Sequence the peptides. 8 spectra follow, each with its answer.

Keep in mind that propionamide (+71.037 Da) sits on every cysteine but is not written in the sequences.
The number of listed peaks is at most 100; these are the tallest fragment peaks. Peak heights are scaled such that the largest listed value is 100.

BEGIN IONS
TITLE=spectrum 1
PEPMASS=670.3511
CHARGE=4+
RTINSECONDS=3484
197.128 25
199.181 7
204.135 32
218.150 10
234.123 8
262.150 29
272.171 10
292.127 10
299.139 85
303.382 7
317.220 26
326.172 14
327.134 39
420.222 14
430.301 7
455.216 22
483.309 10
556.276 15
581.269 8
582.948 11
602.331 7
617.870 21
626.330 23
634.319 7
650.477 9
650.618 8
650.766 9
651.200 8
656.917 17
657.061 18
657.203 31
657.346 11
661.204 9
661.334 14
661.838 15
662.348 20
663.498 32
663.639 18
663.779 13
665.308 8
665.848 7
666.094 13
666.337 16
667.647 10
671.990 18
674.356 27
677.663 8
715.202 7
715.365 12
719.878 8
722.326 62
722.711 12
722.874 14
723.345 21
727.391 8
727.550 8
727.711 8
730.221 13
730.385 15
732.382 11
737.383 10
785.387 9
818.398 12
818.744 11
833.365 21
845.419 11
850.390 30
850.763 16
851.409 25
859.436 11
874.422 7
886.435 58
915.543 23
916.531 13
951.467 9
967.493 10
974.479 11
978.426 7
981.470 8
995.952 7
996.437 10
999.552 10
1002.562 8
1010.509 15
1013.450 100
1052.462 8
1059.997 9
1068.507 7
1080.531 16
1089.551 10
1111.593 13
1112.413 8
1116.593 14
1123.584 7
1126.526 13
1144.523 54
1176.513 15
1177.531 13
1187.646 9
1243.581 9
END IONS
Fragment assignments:
204.14	y2
317.22	y3
430.30	y4
915.54	y8
1002.56	y9
1116.59	y10
1187.65	y11
785.39	y22³⁺
818.40	y23³⁺
850.76	y24³⁺
1068.51	b20²⁺
730.39	b7-NH3
1060.00	b20-NH3²⁺
665.85	parent-H2O⁴⁺
666.09	parent-NH3⁴⁺
Putative peptide: KPVGEVHSQFSTGHANSPCTIIIGK (confidence 0.90)
Neutral mass: 2677.375 Da

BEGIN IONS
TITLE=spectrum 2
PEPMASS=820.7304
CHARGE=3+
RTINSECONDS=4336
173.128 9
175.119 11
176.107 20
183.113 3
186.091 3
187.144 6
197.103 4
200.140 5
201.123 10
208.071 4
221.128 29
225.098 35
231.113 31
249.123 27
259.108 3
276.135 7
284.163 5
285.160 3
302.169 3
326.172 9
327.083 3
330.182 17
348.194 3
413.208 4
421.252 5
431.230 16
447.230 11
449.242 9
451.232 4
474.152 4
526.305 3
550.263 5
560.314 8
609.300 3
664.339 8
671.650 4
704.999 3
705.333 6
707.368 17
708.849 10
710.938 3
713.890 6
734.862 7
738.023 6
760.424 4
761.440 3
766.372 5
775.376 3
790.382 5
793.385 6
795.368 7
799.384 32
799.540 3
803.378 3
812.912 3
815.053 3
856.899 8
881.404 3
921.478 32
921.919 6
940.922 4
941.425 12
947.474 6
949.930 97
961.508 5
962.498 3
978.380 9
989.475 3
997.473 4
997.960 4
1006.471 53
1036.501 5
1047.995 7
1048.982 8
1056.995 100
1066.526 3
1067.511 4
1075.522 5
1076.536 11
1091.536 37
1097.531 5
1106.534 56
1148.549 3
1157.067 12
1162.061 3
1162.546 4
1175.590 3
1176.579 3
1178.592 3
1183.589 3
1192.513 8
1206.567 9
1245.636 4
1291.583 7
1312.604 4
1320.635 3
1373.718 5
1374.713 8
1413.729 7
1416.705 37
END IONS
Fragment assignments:
175.12	y1
421.25	y3
664.34	y5
793.39	y6
921.48	y7
1036.50	y8
1183.59	y9
1312.60	y10
734.86	y11²⁺
799.38	y12²⁺
856.90	y13²⁺
949.93	y15²⁺
1006.47	y16²⁺
1057.00	y17²⁺
705.00	y17³⁺
1106.53	y18²⁺
738.02	y18³⁺
1157.07	y19²⁺
249.12	b2
348.19	b3
449.24	b4
1148.55	b10
775.38	y6-H2O
790.38	y12-H2O²⁺
940.92	y15-H2O²⁺
941.43	y15-NH3²⁺
997.47	y16-H2O²⁺
997.96	y16-NH3²⁺
1048.00	y17-H2O²⁺
1097.53	y18-H2O²⁺
231.11	b2-H2O
330.18	b3-H2O
431.23	b4-H2O
221.13	a2
815.05	parent-NH3³⁺
173.13	int(TV-CO)
183.11	int(TV-H2O)
201.12	int(TV)
284.16	int(TVT-H2O)
302.17	int(TVT)
705.33	y17³⁺ M+1
Putative peptide: FTVTIGEDEREFDKENEVFR (confidence 0.99)
Neutral mass: 2459.169 Da

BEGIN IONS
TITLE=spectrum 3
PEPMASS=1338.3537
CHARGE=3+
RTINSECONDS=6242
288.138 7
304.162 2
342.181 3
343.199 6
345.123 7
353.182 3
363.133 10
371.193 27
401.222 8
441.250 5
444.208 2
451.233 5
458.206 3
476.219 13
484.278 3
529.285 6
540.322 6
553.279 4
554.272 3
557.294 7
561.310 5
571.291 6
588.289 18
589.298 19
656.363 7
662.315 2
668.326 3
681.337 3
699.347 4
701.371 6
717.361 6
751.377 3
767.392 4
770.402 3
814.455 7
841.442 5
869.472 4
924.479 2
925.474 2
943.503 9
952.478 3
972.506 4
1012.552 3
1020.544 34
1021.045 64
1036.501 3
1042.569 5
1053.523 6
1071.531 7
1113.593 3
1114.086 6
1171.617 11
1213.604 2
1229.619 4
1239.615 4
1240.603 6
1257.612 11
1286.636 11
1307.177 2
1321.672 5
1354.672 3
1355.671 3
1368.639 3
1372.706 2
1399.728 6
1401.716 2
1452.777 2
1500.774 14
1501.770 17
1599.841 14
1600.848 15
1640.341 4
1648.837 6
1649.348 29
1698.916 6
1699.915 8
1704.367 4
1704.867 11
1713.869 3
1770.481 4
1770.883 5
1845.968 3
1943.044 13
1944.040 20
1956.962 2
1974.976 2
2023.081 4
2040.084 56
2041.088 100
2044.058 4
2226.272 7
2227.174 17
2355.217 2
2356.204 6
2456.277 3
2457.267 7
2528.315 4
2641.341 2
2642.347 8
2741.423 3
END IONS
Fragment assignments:
304.16	y2
451.23	y3
588.29	y4
701.37	y5
814.46	y6
943.50	y7
1042.57	y8
1171.62	y9
1286.64	y10
1399.73	y11
1500.77	y12
1599.84	y13
1698.92	y14
1845.97	y15
1943.04	y16
2040.08	y17
1020.54	y17²⁺
1113.59	y18²⁺
2355.22	y19
2456.28	y20
2641.34	y22
1648.84	y29²⁺
363.13	b3
476.22	b4
589.30	b5
717.36	b6
1372.71	b13
342.18	y5-H2O²⁺
925.47	y7-H2O
841.44	y14-NH3²⁺
2023.08	y17-NH3
1640.34	y29-NH3²⁺
1704.37	y30-NH3²⁺
345.12	b3-H2O
458.21	b4-H2O
571.29	b5-H2O
699.35	b6-H2O
1071.53	b10-H2O
1355.67	b13-NH3
1770.88	b17-NH3
1956.96	b18-NH3
561.31	a5
288.14	int(CL)
401.22	int(CLL)
441.25	int(PPFV)
444.21	int(PTSSA)
529.29	int(CLLQ)
540.32	int(PPFVV)
557.29	int(PTSSAL)
1021.05	y17²⁺ M+1
1114.09	y18²⁺ M+1
1501.77	y12 M+1
1600.85	y13 M+1
1699.92	y14 M+1
1704.87	y30-NH3²⁺ M+1
1944.04	y16 M+1
2041.09	y17 M+1
2356.20	y19 M+1
2457.27	y20 M+1
Putative peptide: STCLLQPTSSALVNATEWPPFVVTLDEVELIHFER (confidence 0.99)
Neutral mass: 4012.039 Da

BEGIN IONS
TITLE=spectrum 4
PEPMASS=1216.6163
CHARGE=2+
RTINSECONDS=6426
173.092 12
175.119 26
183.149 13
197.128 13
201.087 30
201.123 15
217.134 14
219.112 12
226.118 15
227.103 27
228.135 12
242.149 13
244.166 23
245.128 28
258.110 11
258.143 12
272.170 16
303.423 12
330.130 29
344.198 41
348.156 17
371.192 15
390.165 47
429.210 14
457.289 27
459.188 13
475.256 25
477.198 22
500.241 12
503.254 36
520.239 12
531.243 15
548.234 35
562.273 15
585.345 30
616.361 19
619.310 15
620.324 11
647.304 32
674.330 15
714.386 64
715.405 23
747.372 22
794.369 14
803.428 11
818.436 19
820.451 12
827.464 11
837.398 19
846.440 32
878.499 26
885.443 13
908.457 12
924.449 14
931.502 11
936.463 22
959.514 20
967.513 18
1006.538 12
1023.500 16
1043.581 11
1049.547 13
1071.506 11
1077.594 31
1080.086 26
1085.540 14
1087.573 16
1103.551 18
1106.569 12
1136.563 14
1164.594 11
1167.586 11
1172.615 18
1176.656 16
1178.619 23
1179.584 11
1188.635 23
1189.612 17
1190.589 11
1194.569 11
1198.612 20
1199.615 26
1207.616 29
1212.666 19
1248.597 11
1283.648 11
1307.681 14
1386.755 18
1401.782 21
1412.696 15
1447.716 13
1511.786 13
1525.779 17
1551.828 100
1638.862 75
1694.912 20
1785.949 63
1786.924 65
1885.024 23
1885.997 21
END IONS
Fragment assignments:
616.36	y5
878.50	y7
1006.54	y8
1077.59	y9
1176.66	y10
1307.68	y11
1551.83	y13
1638.86	y14
1785.95	y15
1885.02	y16
201.09	b2
330.13	b3
477.20	b4
548.23	b5
647.30	b6
794.37	b7
258.14	y2-NH3
459.19	b4-H2O
173.09	a2
520.24	a5
619.31	a6
1207.62	parent-H2O²⁺
348.16	int(EFA)
674.33	int(PFMVAQ)
Putative peptide: AEEFAVFSPFMVAQYVLEVQK (confidence 0.99)
Neutral mass: 2431.218 Da

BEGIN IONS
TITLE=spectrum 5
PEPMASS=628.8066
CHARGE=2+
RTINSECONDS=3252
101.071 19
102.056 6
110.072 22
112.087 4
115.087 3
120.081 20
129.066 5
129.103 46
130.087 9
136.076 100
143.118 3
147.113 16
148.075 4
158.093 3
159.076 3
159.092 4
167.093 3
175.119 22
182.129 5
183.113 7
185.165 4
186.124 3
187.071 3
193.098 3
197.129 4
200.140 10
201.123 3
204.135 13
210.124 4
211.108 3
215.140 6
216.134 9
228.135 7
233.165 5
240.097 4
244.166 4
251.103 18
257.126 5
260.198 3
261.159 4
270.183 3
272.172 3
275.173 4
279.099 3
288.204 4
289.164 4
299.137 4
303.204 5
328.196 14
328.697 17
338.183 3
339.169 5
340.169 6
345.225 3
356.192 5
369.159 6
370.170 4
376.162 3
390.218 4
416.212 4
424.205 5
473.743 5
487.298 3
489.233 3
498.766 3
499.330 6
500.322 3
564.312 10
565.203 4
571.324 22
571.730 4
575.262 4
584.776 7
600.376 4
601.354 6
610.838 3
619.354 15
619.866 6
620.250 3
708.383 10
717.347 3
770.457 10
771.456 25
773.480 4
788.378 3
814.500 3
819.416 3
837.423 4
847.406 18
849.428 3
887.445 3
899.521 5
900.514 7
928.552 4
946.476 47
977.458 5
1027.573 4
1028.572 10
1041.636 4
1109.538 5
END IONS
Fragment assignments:
175.12	y1
575.26	y4
717.35	y6
788.38	y7
887.45	y8
299.14	b4
370.17	b5
158.09	y1-NH3
102.06	immonium E
112.09	immonium R-NH3
Putative peptide: (ac)-AAGGAVAAAPECR (confidence 0.90)
Neutral mass: 1255.599 Da

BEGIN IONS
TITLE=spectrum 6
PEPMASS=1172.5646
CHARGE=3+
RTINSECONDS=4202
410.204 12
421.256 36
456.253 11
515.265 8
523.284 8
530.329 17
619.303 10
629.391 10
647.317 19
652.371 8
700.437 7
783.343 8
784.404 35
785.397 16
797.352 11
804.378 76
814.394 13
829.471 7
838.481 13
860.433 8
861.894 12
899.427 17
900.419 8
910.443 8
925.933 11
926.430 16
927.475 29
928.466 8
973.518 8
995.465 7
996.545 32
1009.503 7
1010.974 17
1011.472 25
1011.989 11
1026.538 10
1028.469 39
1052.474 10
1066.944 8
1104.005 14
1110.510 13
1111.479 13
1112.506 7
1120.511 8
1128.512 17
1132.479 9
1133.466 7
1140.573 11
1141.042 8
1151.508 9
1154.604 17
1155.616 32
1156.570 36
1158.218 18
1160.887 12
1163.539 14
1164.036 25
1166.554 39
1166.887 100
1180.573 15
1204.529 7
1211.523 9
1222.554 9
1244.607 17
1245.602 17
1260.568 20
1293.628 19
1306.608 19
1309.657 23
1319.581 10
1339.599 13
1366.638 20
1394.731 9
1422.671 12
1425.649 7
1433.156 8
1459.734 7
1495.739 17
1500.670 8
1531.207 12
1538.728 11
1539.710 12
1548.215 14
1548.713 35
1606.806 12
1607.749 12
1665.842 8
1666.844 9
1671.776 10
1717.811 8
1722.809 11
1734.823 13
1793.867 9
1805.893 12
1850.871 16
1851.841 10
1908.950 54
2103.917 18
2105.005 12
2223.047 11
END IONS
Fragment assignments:
421.26	y3
784.40	y6
899.43	y7
1028.47	y8
1156.57	y9
1293.63	y10
647.32	y10²⁺
1422.67	y11
1607.75	y13
804.38	y13²⁺
861.89	y14²⁺
925.93	y16²⁺
1010.97	y18²⁺
1104.01	y20²⁺
1260.57	y23²⁺
1339.60	y25²⁺
456.25	b4
652.37	b6
838.48	b8
996.55	b10
1309.66	b13
1495.74	b15
1665.84	b17
1908.95	b20
2223.05	b23
1180.57	b24²⁺
1244.61	b25²⁺
1366.64	b27²⁺
1548.22	b30²⁺
1539.71	b30-NH3²⁺
1166.55	parent-H2O³⁺
1166.89	parent-NH3³⁺
926.43	y16²⁺ M+1
1011.47	y18²⁺ M+1
1548.71	b30²⁺ M+1
1666.84	b17 M+1
Putative peptide: GIREPVSVGTPSEGEGLGADGQEHKEDTFDVFR (confidence 0.99)
Neutral mass: 3514.672 Da

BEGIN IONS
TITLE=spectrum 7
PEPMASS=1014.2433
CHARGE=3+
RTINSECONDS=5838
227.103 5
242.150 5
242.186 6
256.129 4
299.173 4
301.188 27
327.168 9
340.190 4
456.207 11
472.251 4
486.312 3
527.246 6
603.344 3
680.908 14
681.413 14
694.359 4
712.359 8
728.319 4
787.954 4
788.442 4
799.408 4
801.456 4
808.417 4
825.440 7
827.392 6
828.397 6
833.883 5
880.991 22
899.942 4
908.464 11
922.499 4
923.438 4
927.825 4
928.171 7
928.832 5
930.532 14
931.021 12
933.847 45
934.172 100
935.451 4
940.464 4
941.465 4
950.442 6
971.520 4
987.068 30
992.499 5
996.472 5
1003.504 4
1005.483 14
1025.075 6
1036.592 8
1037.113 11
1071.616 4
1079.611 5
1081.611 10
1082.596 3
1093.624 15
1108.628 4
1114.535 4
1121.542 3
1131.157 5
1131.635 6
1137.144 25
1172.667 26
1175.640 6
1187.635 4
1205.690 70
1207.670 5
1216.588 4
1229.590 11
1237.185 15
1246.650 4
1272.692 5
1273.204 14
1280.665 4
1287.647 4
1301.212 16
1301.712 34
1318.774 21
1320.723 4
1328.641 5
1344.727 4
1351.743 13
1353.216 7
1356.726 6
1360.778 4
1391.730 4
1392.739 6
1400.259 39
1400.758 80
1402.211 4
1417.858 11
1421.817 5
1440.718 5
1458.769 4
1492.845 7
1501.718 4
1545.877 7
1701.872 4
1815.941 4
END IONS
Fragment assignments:
486.31	y8²⁺
680.91	y11²⁺
787.95	y13²⁺
880.99	y15²⁺
930.53	y16²⁺
987.07	y17²⁺
1036.59	y18²⁺
1093.62	y19²⁺
1137.14	y20²⁺
1172.67	y21²⁺
1237.19	y22²⁺
1272.69	y23²⁺
1301.21	y24²⁺
1351.74	y25²⁺
1400.26	y26²⁺
933.85	y26³⁺
242.19	b2
1391.73	y26-NH3²⁺
340.19	b7-H2O²⁺
1320.72	b14-NH3
1301.71	b25-H2O²⁺
256.13	int(PTG)
327.17	int(PTGA)
527.25	int(PTGAEA)
681.41	y11²⁺ M+1
1273.20	y23²⁺ M+1
1400.76	y26²⁺ M+1
Putative peptide: KIPTGAEASNVLVGEVDFLERPIIAFVR (confidence 0.90)
Neutral mass: 3039.708 Da

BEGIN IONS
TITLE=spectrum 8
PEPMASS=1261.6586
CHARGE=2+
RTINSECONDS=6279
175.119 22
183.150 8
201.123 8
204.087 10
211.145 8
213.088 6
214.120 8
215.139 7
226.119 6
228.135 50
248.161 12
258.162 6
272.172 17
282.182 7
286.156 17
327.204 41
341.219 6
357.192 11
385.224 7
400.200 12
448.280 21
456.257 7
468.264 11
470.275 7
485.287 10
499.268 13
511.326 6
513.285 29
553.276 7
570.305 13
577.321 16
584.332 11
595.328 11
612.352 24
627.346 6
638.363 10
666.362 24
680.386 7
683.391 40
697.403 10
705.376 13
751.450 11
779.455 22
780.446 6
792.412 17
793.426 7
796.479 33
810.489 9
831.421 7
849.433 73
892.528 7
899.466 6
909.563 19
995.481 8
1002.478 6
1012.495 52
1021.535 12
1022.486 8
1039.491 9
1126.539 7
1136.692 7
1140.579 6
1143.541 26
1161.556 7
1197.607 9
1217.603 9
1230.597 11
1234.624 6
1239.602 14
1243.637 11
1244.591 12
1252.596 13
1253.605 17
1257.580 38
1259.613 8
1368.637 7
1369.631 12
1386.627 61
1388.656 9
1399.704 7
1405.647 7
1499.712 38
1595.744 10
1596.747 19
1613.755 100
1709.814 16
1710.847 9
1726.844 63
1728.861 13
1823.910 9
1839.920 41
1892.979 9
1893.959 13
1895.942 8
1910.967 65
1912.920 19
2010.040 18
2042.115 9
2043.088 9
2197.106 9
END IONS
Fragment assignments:
248.16	y2
448.28	y4
577.32	y5
705.38	y6
792.41	y7
849.43	y8
1012.50	y9
1143.54	y10
1257.58	y11
1386.63	y12
1499.71	y13
1613.76	y14
1726.84	y15
1839.92	y16
1910.97	y17
2010.04	y18
228.14	b2
327.20	b3
513.29	b4
612.35	b5
683.39	b6
796.48	b7
909.56	b8
1136.69	b10
831.42	y8-H2O
995.48	y9-NH3
1595.74	y14-H2O
1596.75	y14-NH3
1709.81	y15-NH3
1893.96	y17-NH3
595.33	b5-NH3
666.36	b6-NH3
779.46	b7-NH3
892.53	b8-NH3
485.29	a4
201.12	int(SL)
214.12	int(NV)
215.14	int(LT)
258.16	int(VW-CO)
286.16	int(VW)
341.22	int(LLN)
357.19	int(WVA)
385.22	int(VWV)
400.20	int(NVW)
470.28	int(WVAL)
499.27	int(NVWV)
Putative peptide: LNVWVALLNLENMYGSQESLTK (confidence 0.99)
Neutral mass: 2521.303 Da

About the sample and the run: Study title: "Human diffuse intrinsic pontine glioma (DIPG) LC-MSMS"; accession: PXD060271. Sample organism: Homo sapiens. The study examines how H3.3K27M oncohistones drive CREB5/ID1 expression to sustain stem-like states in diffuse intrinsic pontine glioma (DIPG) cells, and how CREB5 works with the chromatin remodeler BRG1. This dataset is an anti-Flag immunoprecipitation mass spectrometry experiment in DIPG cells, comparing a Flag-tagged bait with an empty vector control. Whole cell lysates pulled down with anti-Flag affinity gel; eluates run on SDS-PAGE, Coomassie-stained, all bands excised and in-gel digested; LC-MS/MS on Q Exactive HF; proteins searched against human UniProt at 1% FDR. Digestion enzyme: trypsin. The instrument in this experiment was Q Exactive HF; ions were fragmented by HCD.